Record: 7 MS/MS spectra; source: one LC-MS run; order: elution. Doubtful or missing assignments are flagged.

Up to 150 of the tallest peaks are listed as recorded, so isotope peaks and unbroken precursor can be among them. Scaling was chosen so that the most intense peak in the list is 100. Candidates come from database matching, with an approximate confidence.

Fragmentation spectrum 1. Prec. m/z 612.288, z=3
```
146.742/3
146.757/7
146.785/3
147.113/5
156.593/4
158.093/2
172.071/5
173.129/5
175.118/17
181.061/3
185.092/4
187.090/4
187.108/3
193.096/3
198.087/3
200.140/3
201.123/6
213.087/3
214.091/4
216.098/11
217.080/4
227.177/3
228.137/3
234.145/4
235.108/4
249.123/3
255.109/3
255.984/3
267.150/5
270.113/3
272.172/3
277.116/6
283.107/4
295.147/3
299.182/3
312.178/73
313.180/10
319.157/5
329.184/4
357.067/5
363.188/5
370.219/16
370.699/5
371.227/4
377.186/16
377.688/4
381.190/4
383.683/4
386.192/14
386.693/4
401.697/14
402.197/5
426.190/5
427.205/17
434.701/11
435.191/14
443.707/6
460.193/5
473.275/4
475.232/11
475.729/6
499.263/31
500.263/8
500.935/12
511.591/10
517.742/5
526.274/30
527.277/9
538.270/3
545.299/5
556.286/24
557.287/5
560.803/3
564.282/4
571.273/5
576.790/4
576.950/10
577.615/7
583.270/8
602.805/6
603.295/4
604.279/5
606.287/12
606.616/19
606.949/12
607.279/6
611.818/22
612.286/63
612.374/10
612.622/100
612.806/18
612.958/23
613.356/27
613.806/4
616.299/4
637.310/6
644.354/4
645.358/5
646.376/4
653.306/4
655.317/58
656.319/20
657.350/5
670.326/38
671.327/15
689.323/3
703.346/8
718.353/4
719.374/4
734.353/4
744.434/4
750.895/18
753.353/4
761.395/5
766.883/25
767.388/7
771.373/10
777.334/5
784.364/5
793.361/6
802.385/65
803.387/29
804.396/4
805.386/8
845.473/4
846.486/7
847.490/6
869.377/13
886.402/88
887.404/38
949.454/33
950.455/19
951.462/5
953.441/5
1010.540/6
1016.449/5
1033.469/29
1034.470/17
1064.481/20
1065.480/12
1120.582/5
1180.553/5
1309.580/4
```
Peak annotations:
175.12,y1
312.18,y2
156.59,y2(2+)
427.21,y3
526.27,y4
655.32,y5
802.39,y6
401.70,y6(2+)
949.45,y7
475.23,y7(2+)
1064.48,y8
583.27,y9(2+)
299.18,b3
370.22,b4
499.26,b5
556.29,b6
670.33,b7
771.37,b8
386.19,b8(2+)
886.40,b9
443.71,b9(2+)
1033.47,b10
1309.58,b12
158.09,y1-NH3
637.31,y5-H2O
319.16,y5-H2O(2+)
538.27,b6-H2O
653.31,b7-NH3
377.19,b8-H2O(2+)
869.38,b9-NH3
434.70,b9-H2O(2+)
435.19,b9-NH3(2+)
1016.45,b10-NH3
606.29,prec-H2O(3+)
606.62,prec-NH3(3+)
612.29,prec(3+)
172.07,internal-GN
198.09,internal-NT-H2O
216.10,internal-NT
217.08,internal-TD
249.12,internal-FE-CO
267.15,internal-FF-CO
277.12,internal-FE
295.15,internal-FF
313.18,y2 13C
377.69,b8-H2O(2+) 13C
386.69,b8(2+) 13C
402.20,y6(2+) 13C
475.73,y7(2+) 13C
500.26,b5 13C
527.28,y4 13C
557.29,b6 13C
606.95,prec-NH3(3+) 13C
607.28,prec-NH3(3+) 13C2
612.62,prec(3+) 13C
612.96,prec(3+) 13C2
656.32,y5 13C
671.33,b7 13C
803.39,y6 13C
804.40,y6 13C2
887.40,b9 13C
950.46,y7 13C
951.46,y7 13C2
1034.47,b10 13C
1065.48,y8 13C
Ranking:
#1 RAAAEGNTDFFEVDHR: secure, 99%
Bonds covered: 13 of 15
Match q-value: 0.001
Termini: one end was not made by the enzyme
Order not fixed by the main ion series: R1-A3

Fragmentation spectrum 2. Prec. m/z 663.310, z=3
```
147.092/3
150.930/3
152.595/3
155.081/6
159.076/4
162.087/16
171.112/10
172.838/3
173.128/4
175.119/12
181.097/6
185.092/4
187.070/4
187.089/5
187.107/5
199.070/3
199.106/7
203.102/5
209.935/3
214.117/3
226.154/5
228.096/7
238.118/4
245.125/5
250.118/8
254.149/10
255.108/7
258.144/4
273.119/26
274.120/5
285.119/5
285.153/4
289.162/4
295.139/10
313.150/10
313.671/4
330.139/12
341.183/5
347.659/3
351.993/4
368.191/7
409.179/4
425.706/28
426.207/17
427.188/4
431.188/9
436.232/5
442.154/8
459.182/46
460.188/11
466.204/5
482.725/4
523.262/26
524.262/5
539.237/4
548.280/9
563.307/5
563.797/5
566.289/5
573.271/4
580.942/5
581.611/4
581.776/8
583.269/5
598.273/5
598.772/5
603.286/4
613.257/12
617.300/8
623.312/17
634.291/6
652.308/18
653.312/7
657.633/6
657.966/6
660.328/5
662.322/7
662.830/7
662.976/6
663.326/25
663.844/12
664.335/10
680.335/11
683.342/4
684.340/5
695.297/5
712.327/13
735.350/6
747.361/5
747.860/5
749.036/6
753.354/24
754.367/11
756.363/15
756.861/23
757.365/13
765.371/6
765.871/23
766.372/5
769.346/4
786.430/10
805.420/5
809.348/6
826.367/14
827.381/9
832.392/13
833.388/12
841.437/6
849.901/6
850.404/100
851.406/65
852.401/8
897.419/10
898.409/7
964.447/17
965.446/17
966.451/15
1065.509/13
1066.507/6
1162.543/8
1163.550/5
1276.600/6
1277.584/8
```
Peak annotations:
175.12,y1
289.16,y2
436.23,y3
523.26,y4
652.31,y5
753.35,y6
850.40,y7
425.71,y7(2+)
964.45,y8
482.73,y8(2+)
1065.51,y9
1162.54,y10
581.78,y10(2+)
1276.60,y12
765.37,y15(2+)
273.12,b2
330.14,b3
459.18,b4
613.26,b6
712.33,b7
769.35,b8
826.37,b9
634.29,y5-H2O
735.35,y6-H2O
832.39,y7-H2O
573.27,y10-NH3(2+)
756.36,y15-H2O(2+)
756.86,y15-NH3(2+)
255.11,b2-H2O
442.15,b4-NH3
695.30,b7-NH3
809.35,b9-NH3
245.13,a2
431.19,a4
657.63,prec-NH3(3+)
155.08,internal-PG
159.08,internal-GE-CO
171.11,internal-PT-CO
181.10,internal-PT-H2O
187.07,internal-GE
199.11,internal-PT
214.12,internal-GVG
254.15,internal-PGV
295.14,internal-PTN-H2O
313.15,internal-PTN
368.19,internal-PGVGG
274.12,b2 13C
426.21,y7(2+) 13C
460.19,b4 13C
524.26,y4 13C
653.31,y5 13C
657.97,prec-NH3(3+) 13C
757.37,y15-NH3(2+) 13C
833.39,y7-H2O 13C
851.41,y7 13C
852.40,y7 13C2
965.45,y8 13C
966.45,y8 13C2
1066.51,y9 13C
1163.55,y10 13C
Ranking:
#1 (cam)-SQGEPGVGGPTNPTESFNR: favoured, 75%

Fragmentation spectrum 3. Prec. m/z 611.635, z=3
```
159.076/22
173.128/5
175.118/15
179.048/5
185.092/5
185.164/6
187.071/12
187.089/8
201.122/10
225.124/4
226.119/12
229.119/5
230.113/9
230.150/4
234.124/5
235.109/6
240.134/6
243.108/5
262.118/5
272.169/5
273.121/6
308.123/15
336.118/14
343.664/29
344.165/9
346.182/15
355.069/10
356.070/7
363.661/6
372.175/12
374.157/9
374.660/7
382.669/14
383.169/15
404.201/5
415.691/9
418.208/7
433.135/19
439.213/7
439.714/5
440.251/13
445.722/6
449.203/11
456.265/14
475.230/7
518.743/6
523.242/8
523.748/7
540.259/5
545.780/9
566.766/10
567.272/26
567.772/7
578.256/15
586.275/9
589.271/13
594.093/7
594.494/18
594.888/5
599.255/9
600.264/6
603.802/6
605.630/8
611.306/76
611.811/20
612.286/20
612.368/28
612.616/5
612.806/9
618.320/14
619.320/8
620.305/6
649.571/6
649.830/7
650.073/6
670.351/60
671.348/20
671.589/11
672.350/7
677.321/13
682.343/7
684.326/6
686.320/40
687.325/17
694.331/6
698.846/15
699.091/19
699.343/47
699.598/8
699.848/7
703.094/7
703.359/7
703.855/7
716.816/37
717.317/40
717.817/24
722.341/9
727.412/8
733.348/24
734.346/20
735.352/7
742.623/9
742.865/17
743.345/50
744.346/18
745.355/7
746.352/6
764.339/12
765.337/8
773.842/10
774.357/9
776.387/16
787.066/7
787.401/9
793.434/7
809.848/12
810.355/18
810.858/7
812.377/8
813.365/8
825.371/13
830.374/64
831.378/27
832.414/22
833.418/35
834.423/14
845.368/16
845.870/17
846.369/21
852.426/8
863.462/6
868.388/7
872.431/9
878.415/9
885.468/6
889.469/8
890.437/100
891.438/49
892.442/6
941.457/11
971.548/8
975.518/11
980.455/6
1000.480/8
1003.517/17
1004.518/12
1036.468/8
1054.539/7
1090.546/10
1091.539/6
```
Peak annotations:
175.12,y1
346.18,y3
475.23,y4
589.27,y5
686.32,y6
343.66,y6(2+)
743.35,y7
372.18,y7(2+)
830.37,y8
415.69,y8(2+)
1000.48,y10
670.35,b5
833.42,b6
890.44,b7
445.72,b7(2+)
1003.52,b8
1090.55,b9
545.78,b9(2+)
363.66,y7-NH3(2+)
773.84,y14-NH3(2+)
872.43,b7-H2O
605.63,prec-H2O(3+)
336.12,internal-DYG
449.20,internal-DYGL
344.17,y6(2+) 13C
671.35,b5 13C
672.35,b5 13C2
687.33,y6 13C
744.35,y7 13C
745.36,y7 13C2
746.35,y7 13C3
831.38,y8 13C
834.42,b6 13C
891.44,b7 13C
892.44,b7 13C2
1004.52,b8 13C
Ranking:
#1 RLE(cam)VDYGLSGPNEGNR: outside chance, 35%
#2 (cam)-RLEVDYGLSGPNEGNR: outside chance, 25%
The doubt is over which residue is modified.

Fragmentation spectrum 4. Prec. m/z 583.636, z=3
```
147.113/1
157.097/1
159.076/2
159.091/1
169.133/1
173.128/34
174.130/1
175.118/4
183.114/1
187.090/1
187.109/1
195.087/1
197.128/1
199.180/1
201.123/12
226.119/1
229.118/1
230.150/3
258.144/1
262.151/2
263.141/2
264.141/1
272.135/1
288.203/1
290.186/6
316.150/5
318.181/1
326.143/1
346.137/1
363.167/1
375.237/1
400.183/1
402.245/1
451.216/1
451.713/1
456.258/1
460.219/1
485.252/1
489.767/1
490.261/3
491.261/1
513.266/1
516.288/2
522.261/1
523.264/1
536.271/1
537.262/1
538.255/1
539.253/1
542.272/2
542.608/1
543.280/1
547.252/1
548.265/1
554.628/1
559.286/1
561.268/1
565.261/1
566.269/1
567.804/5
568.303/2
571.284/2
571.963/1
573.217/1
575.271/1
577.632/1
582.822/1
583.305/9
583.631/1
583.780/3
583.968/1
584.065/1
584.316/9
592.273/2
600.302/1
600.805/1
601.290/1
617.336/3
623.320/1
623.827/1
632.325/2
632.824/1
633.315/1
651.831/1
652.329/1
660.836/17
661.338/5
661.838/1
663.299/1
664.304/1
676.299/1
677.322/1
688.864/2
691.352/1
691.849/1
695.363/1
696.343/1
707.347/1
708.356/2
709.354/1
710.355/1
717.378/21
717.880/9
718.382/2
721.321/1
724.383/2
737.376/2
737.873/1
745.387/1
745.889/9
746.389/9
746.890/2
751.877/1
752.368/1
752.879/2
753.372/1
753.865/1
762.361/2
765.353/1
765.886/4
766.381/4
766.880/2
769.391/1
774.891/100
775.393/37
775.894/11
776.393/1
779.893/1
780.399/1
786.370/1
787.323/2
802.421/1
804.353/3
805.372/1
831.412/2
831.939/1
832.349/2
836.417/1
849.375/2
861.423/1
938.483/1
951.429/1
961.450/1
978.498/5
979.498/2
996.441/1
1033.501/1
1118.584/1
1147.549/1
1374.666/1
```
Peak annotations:
175.12,y1
402.25,y3
516.29,y4
617.34,y5
780.40,y6
978.50,y8
567.80,y9(2+)
660.84,y10(2+)
717.38,y11(2+)
774.89,y12(2+)
554.63,y13(3+)
201.12,b2
316.15,b3
485.25,b8(2+)
272.14,y2-NH3
559.29,y9-NH3(2+)
651.83,y10-H2O(2+)
765.89,y12-H2O(2+)
766.38,y12-NH3(2+)
183.11,b2-H2O
173.13,a2
577.63,prec-H2O(3+)
583.63,prec(3+)
229.12,internal-LD
456.26,internal-IE(cam)R
571.28,internal-DIE(cam)R
174.13,a2 13C
568.30,y9(2+) 13C
583.97,prec(3+) 13C
652.33,y10-H2O(2+) 13C
661.34,y10(2+) 13C
661.84,y10(2+) 13C2
717.88,y11(2+) 13C
718.38,y11(2+) 13C2
766.88,y12-NH3(2+) 13C
775.39,y12(2+) 13C
775.89,y12(2+) 13C2
776.39,y12(2+) 13C3
979.50,y8 13C
Ranking:
#1 SLDIE(cam)RPTYTNLNR: favoured, 75%

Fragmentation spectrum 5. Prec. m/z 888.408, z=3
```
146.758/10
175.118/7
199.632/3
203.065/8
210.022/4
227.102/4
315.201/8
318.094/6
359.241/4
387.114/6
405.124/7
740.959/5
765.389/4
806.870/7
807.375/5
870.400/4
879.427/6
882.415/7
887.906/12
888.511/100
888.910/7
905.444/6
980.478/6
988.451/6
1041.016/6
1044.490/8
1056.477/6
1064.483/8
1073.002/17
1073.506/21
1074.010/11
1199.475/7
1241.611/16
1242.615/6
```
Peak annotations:
315.20,y3
1241.61,y12
806.87,y15(2+)
1044.49,y19(2+)
1073.00,y20(2+)
203.07,b2
318.09,b3
405.12,b4
1064.48,y20-NH3(2+)
387.11,b4-H2O
227.10,internal-EP
807.38,y15(2+) 13C
1073.51,y20(2+) 13C
1074.01,y20(2+) 13C2
1242.62,y12 13C
Ranking:
#1 SDDSLGSQFLM(ox)SHPQASTGQQEPAK picked at isotope +1: probable, 90%
Bonds covered: 8 of 24
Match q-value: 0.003
Order not fixed by the main ion series: S1-D2, S7-L10, M11-H13, P14-E22, P23-K25

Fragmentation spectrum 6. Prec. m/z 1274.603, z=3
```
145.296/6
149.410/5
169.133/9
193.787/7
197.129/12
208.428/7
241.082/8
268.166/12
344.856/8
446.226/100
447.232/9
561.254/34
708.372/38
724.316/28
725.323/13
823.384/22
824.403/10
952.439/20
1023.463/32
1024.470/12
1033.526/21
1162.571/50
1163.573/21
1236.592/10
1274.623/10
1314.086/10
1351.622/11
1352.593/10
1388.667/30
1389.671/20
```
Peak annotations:
446.23,y4
561.25,y5
724.32,y6
823.38,y7
952.44,y8
1023.46,y9
1236.59,y11
1351.62,y12
708.37,b6
1033.53,b9
1162.57,b10
1388.67,b12
169.13,internal-PV-CO
197.13,internal-PV
268.17,internal-PVA
447.23,y4 13C
725.32,y6 13C
1024.47,y9 13C
1163.57,b10 13C
1389.67,b12 13C
Ranking:
#1 VVVSH(cam)EPEVEPEPVASIEEEDLDNVAEVYDPSDK: outside chance, 20%
#2 (cam)-VVVSHEPEVEPEPVASIEEEDLDNVAEVYDPSDK: outside chance, 15%
The doubt is over which residue is modified.

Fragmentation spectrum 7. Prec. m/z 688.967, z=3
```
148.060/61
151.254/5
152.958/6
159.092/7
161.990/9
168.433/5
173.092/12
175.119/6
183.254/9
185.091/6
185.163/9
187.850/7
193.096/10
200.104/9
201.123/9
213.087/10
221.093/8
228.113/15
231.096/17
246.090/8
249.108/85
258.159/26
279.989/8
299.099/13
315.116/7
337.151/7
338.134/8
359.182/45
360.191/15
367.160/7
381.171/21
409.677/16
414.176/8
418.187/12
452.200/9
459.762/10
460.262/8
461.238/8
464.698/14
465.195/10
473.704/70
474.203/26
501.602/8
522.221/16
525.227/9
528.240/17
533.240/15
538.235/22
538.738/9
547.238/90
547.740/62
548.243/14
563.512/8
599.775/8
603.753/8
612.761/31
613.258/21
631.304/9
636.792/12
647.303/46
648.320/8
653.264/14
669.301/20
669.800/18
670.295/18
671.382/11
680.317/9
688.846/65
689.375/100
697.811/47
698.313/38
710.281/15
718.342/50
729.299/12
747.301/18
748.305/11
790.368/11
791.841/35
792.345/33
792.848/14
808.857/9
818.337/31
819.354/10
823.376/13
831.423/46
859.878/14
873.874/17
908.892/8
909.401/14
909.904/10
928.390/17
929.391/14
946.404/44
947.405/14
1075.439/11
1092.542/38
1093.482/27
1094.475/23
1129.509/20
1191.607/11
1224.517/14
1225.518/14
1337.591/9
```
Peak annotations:
148.06,y1
249.11,y2
747.30,b6
818.34,b7
409.68,b7(2+)
946.40,b8
473.70,b8(2+)
1093.48,b9
547.24,b9(2+)
1224.52,b10
612.76,b10(2+)
1337.59,b11
669.30,b11(2+)
697.81,b12(2+)
791.84,b14(2+)
908.89,b16(2+)
231.10,y2-H2O
465.20,y4-H2O
522.22,y5-H2O
653.26,y6-H2O
710.28,y7-H2O
823.38,y8-H2O
729.30,b6-H2O
928.39,b8-H2O
464.70,b8-H2O(2+)
538.24,b9-H2O(2+)
603.75,b10-H2O(2+)
173.09,internal-AT
193.10,internal-GY-CO
200.10,internal-AQ
221.09,internal-GY
246.09,internal-GMG
474.20,b8(2+) 13C
538.74,b9-H2O(2+) 13C
547.74,b9(2+) 13C
548.24,b9(2+) 13C2
613.26,b10(2+) 13C
669.80,b11(2+) 13C
698.31,b12(2+) 13C
748.31,b6 13C
792.35,b14(2+) 13C
792.85,b14(2+) 13C2
909.40,b16(2+) 13C
909.90,b16(2+) 13C2
929.39,b8-H2O 13C
947.41,b8 13C
1225.52,b10 13C
Ranking:
#1 EHHDDLAQFMLGMGYATE: secure, 99%
Bonds covered: 10 of 17
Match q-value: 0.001
Termini: one end was not made by the enzyme
Order not fixed by the main ion series: E1-L6, M13-G14, Y15-A16

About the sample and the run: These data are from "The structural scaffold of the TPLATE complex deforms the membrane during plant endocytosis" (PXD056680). The sample material stems from Arabidopsis thaliana. The study determines the structure and flexibility of the plant TPLATE endocytic complex by integrative structural approaches including crosslinking mass spectrometry. Protease: trypsin.